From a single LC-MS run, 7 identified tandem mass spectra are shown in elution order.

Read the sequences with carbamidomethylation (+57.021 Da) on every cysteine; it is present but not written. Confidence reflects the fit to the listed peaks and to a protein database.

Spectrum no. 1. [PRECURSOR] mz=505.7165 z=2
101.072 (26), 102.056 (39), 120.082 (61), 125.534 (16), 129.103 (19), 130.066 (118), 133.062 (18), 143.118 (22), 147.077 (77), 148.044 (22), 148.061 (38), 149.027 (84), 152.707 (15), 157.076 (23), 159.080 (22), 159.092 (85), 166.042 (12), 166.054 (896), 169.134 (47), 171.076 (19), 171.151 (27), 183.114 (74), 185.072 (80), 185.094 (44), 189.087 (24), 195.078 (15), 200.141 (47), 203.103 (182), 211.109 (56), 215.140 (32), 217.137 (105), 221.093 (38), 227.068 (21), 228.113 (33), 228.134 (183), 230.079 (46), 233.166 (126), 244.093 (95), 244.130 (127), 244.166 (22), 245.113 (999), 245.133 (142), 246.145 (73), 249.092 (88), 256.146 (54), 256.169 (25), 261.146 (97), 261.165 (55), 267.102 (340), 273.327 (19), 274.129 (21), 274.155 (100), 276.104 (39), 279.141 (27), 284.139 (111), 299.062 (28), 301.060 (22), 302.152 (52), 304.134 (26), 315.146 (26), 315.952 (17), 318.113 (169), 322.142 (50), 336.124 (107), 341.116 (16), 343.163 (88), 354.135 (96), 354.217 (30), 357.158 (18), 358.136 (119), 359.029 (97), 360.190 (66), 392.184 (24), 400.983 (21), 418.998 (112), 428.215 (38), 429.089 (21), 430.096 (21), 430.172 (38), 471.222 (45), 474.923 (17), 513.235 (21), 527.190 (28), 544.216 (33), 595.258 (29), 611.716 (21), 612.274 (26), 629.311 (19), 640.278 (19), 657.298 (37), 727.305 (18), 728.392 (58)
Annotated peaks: y(1) +M[+15.9949] = 166.05 | y(2) +T = 267.10 | y(3) +S = 354.14 | b(2) +LN = 228.13 | b(3) +D = 343.16 | b(4) +Q = 471.22 | b(5) +W = 657.30 | y(1)-CH4SO = 102.06 | y(1)-H2O = 148.04 | y(2)-CH4SO = 203.10 | y(2)-H2O = 249.09 | y(3)-H2O = 336.12 | b(2)-NH3 = 211.11 | b(5)-NH3 = 640.28 | b(6)-NH3 = 727.31 | a(2) = 200.14 | a(5) = 629.31 | int. NDQ = 358.14 | int. DQW = 430.17 | int. NDQW = 544.22 | immonium Q = 101.07 | immonium W = 159.09
Candidate peptides:
* LNDQWSTM[+15.9949] 0.99
Modifications: oxidation on M8 | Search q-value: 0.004 | Specificity: one end was not made by the enzyme

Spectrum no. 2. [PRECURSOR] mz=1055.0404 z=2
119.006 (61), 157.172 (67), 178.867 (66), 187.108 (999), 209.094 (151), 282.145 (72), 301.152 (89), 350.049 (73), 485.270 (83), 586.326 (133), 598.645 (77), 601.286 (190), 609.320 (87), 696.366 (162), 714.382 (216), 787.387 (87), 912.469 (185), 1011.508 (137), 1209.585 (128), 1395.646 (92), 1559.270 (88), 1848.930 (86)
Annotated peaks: y(2) +PA = 187.11 | y(8) = 787.39 | b(6) = 586.33 | b(7) +Q = 714.38 | b(10) +PEA = 1011.51 | b(7)-H2O = 696.37 | int. ATQ = 301.15 | int. PTTTAE = 601.29
Candidate peptides:
* TLATQAQPEAPLTPTTTAEPA 0.90
Modifications: none | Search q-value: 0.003 | Specificity: one end was not made by the enzyme

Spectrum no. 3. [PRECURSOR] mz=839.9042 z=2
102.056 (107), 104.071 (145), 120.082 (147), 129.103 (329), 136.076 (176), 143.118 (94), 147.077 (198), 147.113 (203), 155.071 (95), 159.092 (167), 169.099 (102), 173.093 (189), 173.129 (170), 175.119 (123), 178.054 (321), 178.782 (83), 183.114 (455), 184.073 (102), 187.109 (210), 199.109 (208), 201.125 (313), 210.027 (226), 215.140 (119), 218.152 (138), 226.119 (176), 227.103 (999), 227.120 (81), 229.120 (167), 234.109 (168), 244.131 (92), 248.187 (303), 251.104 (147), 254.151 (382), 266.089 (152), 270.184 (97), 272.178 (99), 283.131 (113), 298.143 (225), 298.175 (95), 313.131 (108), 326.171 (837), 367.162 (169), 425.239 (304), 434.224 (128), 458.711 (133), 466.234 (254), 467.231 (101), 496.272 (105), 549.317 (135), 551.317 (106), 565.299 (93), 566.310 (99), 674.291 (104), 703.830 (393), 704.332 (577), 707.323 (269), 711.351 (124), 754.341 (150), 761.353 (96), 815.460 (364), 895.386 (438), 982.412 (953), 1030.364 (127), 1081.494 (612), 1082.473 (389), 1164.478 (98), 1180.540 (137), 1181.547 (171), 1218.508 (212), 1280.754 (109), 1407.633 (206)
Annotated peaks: y(1) +K = 147.11 | y(2) +A = 218.15 | y(4) +SE = 434.22 | y(7) +SGE = 707.32 | y(9) +GM = 895.39 | y(10) +S = 982.41 | y(11) +V = 1081.49 | y(12) +V = 1180.54 | y(14)^2 +PE = 703.83 | b(2) +IS = 201.13 | y(1)-H2O = 129.10 | b(2)-H2O = 183.11 | b(3)-H2O = 254.15 | a(2) = 173.13 | int. VSG-H2O = 226.12 | int. VSG = 244.13 | int. APE = 298.14 | int. PEV = 326.17 | int. PEVV = 425.24 | immonium E = 102.06 | y(14)^2 iso1 = 704.33 | y(12) iso1 = 1181.55
Candidate peptides:
* ISAPEVVSGMSGESEAK with an M+1 precursor 0.99
Modifications: none | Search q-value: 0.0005

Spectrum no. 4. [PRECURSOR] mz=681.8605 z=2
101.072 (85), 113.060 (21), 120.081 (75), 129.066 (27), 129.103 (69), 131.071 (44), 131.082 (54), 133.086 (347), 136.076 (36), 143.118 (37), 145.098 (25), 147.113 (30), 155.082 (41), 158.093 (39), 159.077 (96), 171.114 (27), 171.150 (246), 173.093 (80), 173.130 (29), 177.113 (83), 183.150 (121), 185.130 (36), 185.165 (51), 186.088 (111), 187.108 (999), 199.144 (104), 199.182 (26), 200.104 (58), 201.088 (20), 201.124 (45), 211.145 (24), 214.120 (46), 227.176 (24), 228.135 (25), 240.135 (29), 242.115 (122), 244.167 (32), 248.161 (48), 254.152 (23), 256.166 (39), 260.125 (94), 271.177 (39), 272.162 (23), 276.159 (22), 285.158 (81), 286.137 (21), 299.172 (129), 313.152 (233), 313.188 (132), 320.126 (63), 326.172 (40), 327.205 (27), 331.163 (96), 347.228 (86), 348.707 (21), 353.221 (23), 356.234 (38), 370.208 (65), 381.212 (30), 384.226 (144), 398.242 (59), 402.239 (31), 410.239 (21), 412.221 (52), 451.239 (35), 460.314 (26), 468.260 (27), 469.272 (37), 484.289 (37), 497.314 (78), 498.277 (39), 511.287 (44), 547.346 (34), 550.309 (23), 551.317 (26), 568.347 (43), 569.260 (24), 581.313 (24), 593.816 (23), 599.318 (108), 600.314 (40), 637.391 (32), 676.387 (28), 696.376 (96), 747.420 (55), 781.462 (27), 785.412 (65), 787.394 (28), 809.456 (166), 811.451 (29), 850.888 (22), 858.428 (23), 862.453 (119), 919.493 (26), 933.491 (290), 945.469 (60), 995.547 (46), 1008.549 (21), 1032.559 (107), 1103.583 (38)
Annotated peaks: y(1) +K = 147.11 | y(2) +T = 248.16 | y(3) +V = 347.23 | y(4) +I = 460.31 | y(5) +S = 547.35 | y(6) +E = 676.39 | y(7) +A = 747.42 | y(8) +D = 862.45 | y(9) +A = 933.49 | y(10) +V = 1032.56 | b(2) +SA = 159.08 | b(3) +T = 260.13 | b(4) +A = 331.16 | y(1)-H2O = 129.10 | y(12)-H2O^2 = 593.82 | b(3)-H2O = 242.12 | b(4)-H2O = 313.15 | b(5)-H2O = 412.22 | a(2) = 131.08 | int. TAV-H2O = 254.15 | int. TAV = 272.16
Candidate peptides:
* SATAVADAESIVTK 0.99
Modifications: none | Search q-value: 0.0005 | Specificity: one end was not made by the enzyme

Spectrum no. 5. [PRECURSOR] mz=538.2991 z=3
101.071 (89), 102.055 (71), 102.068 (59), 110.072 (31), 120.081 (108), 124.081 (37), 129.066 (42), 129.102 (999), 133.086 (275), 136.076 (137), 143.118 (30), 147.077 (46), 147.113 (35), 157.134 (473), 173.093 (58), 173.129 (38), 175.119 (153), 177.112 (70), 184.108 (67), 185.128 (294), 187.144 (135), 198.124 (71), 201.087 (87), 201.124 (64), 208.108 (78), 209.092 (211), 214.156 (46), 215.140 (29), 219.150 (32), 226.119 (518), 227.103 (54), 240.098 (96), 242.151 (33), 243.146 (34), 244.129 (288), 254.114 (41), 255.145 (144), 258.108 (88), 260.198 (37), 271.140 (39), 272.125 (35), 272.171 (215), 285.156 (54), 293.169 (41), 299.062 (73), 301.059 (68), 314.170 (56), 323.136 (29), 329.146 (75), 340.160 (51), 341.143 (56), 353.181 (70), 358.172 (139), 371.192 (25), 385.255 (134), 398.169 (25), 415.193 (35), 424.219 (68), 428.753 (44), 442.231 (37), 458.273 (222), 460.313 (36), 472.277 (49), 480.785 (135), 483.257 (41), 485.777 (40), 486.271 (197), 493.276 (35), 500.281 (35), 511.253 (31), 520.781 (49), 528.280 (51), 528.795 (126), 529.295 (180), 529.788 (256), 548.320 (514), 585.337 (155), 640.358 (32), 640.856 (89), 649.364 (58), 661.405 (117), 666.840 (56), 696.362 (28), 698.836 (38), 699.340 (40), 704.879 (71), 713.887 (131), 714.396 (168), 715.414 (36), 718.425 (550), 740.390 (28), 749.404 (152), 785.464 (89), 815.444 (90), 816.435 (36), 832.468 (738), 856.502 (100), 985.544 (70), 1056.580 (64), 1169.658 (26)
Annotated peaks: y(1) +R = 175.12 | y(4) +PSV = 458.27 | y(7) +AKQ = 785.46 | y(8) +A = 856.50 | y(8)^2 = 428.75 | y(9) +E = 985.54 | y(9)^2 = 493.28 | y(10) +A = 1056.58 | y(10)^2 = 528.80 | y(11) +L = 1169.66 | y(11)^2 = 585.34 | y(12)^2 +Q = 649.36 | y(13)^2 +E = 713.89 | y(14)^2 +A = 749.40 | b(2) +LA = 185.13 | b(3) +E = 314.17 | b(4) +Q = 442.23 | y(5)-NH3^2 = 285.16 | y(12)-H2O^2 = 640.36 | y(12)-NH3^2 = 640.86 | y(13)-H2O^2 = 704.88 | b(4)-H2O = 424.22 | a(2) = 157.13 | int. AEA-H2O = 254.11 | int. AEA = 272.13 | int. AEQ = 329.15 | int. EQL-H2O = 353.18 | int. EQL = 371.19 | immonium Q = 101.07 | immonium E = 102.06 | y(10)^2 iso1 = 529.30
Candidate peptides:
* LAEQLAEAAKQPSVR with an M+2 precursor 0.90
Modifications: none | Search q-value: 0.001

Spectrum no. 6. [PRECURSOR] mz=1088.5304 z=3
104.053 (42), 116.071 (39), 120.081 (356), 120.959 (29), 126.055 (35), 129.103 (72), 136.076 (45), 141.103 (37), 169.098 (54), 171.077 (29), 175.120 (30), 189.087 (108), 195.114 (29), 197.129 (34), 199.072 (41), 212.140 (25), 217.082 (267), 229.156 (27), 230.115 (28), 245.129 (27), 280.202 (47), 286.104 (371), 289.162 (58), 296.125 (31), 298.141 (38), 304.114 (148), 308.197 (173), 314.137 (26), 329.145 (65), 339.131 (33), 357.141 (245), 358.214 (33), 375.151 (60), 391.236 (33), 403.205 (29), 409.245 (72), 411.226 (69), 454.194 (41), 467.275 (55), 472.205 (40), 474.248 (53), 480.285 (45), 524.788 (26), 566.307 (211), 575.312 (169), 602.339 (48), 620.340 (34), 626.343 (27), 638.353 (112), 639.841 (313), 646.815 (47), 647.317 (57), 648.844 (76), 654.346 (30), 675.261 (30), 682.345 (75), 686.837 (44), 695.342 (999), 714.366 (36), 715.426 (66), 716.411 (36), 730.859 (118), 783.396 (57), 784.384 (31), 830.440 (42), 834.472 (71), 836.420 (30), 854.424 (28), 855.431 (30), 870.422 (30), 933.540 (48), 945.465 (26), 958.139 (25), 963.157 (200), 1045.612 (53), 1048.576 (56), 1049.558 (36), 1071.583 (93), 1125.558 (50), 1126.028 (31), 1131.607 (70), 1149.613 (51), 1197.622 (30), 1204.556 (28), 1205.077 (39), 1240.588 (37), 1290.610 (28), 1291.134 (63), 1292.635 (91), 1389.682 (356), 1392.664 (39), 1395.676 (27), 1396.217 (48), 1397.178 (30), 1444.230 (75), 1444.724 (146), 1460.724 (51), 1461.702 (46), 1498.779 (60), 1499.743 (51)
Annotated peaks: y(1) +R = 175.12 | y(3) +GG = 289.16 | y(4) +N = 403.21 | y(5) +A = 474.25 | y(6) +K = 602.34 | y(7) +I = 715.43 | y(7)^2 = 358.21 | y(8) +D = 830.44 | y(9) +D = 945.47 | y(12) +PSY = 1292.64 | y(12)^2 = 646.82 | y(13) +P = 1389.68 | y(13)^2 = 695.34 | y(14) +A = 1460.72 | y(14)^2 = 730.86 | y(21)^2 = 1125.56 | y(25)^2 = 1290.61 | y(27)^2 +PI = 1395.68 | y(28)^2 +P = 1444.23 | b(2) +SE = 217.08 | b(3) +S = 304.11 | b(4) +A = 375.15 | b(5) +P = 472.21 | b(7) +PI = 682.35 | b(8) +T = 783.40 | b(9) +A = 854.42 | y(13)-NH3^2 = 686.84 | b(2)-H2O = 199.07 | b(3)-H2O = 286.10 | b(4)-H2O = 357.14 | b(5)-H2O = 454.19 | b(9)-H2O = 836.42 | a(2) = 189.09 | a(7) = 654.35 | int. AP-CO = 141.10 | int. AP = 169.10 | int. PP = 195.11 | int. PV = 197.13 | int. TAG = 230.12 | int. PPI = 308.20 | int. PPIT = 409.25 | int. PVVD = 411.23 | int. PPITA = 480.29 | int. PPSYDD = 675.26 | immonium M = 104.05 | immonium F = 120.08 | immonium Y = 136.08 | y(12)^2 iso1 = 647.32 | b(9) iso1 = 855.43 | y(28)^2 iso1 = 1444.72
Candidate peptides:
* SESAPPITAGTPVVDTFMAPPSYDDIKANGGR with an M+2 precursor 0.99
Modifications: none | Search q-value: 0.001

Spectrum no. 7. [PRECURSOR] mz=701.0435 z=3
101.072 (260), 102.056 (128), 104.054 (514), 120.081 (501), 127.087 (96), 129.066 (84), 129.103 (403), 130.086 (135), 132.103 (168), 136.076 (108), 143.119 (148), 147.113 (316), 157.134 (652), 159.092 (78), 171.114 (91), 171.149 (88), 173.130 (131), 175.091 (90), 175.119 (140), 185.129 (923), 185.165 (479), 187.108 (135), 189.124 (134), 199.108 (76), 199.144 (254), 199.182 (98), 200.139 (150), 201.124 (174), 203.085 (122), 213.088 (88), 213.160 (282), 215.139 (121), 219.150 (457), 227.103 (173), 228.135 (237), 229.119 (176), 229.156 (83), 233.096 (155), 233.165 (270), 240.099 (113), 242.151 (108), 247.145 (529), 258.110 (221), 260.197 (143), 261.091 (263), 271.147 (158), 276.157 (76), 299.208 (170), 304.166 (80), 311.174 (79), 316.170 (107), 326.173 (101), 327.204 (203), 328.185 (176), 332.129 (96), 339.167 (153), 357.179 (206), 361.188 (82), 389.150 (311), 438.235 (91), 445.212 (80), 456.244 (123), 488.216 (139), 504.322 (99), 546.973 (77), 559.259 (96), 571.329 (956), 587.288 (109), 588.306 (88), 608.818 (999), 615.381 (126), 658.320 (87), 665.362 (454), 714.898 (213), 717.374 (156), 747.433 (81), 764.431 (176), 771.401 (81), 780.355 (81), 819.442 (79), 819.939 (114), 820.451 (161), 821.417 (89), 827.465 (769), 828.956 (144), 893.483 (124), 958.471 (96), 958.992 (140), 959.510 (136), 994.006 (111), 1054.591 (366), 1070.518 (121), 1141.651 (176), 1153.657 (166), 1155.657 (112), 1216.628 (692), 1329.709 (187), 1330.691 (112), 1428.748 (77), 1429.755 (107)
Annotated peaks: y(1) +K = 147.11 | y(2) +L = 260.20 | y(4) +ML = 504.32 | y(10) = 1216.63 | y(10)^2 = 608.82 | y(11) +L = 1329.71 | y(11)^2 = 665.36 | y(12)^2 +V = 714.90 | y(13)^2 +V = 764.43 | y(17)^2 = 994.01 | b(2) +IA = 185.13 | b(3) +M = 316.17 | b(4) +E = 445.21 | b(7) +QVV = 771.40 | y(1)-H2O = 129.10 | y(1)-NH3 = 130.09 | y(14)-H2O^2 = 819.44 | y(14)-NH3^2 = 819.94 | a(2) = 157.13 | int. LPD = 326.17 | int. QVV = 327.20 | int. AME = 332.13 | int. EQV-H2O = 339.17 | int. EQV = 357.18 | int. MEQ = 389.15 | int. EQVV = 456.24 | int. MEQV = 488.22 | immonium Q = 101.07 | immonium E = 102.06 | immonium M = 104.05
Candidate peptides:
* IAMEQVVLPDEQKDMLLK with an M+1 precursor 0.98
Modifications: none | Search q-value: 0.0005

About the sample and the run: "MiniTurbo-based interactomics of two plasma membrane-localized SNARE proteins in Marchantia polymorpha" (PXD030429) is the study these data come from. Biological source: Marchantia polymorpha. The study sets up miniTurbo-based proximity biotin labelling in the liverwort Marchantia polymorpha, using the plasma membrane SNARE proteins MpSYP12A and MpSYP13B as baits. Streptavidin pulldowns are compared with a Myc co-immunoprecipitation approach to identify candidate interactors of each SNARE. The sample was digested using trypsin. Mass spectrometer Q Exactive, fragmentation HCD.